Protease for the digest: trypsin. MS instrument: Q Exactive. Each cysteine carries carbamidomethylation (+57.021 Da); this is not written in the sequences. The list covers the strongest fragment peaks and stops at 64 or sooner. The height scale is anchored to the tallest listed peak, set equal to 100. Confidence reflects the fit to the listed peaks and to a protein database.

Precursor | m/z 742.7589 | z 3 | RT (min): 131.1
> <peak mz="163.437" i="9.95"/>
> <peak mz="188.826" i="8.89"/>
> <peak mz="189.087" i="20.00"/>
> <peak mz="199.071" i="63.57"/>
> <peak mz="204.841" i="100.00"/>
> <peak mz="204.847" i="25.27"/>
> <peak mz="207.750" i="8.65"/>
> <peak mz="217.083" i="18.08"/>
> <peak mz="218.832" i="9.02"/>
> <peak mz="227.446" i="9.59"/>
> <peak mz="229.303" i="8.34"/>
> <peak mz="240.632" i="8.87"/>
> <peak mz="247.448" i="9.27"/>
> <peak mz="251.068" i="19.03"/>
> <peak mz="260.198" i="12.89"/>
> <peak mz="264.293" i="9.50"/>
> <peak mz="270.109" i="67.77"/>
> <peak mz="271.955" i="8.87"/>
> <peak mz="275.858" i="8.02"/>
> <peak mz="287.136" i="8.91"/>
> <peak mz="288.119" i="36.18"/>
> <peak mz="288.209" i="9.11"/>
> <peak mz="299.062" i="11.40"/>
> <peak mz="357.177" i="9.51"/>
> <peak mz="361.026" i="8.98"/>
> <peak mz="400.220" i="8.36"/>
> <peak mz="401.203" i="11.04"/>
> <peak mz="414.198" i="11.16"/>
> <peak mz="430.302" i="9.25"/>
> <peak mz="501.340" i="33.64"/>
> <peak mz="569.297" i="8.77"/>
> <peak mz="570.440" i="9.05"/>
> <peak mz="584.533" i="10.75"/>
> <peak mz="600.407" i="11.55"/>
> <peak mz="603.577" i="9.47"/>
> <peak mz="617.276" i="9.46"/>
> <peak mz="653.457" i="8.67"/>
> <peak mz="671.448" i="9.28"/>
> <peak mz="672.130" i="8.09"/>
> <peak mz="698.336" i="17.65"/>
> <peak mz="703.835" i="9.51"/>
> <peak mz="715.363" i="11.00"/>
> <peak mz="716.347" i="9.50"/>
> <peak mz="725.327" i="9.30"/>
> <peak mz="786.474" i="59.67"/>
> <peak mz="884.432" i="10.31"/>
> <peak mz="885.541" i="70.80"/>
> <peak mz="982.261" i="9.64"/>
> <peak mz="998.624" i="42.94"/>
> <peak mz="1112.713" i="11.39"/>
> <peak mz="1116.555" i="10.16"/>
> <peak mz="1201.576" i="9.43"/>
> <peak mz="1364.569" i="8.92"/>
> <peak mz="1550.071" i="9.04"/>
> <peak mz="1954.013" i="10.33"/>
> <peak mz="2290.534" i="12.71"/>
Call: DTALDTVITNALIVDAVAGIIK [99%]
Modifications: none
Precursor mass error: +1.3 ppm
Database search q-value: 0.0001
Labelled peaks: {"885.54": "y9", "270.11": "b3-H2O", "199.07": "b2-H2O", "786.47": "y8", "998.62": "y10", "288.12": "b3", "501.34": "y5", "189.09": "a2", "217.08": "b2", "698.34": "b7-H2O", "260.20": "y2", "600.41": "y6", "401.20": "b4", "357.18": "internal-DAVA", "716.35": "b7", "617.28": "b6", "671.45": "y7", "430.30": "y4", "287.14": "internal-TNA", "400.22": "internal-ITNA"}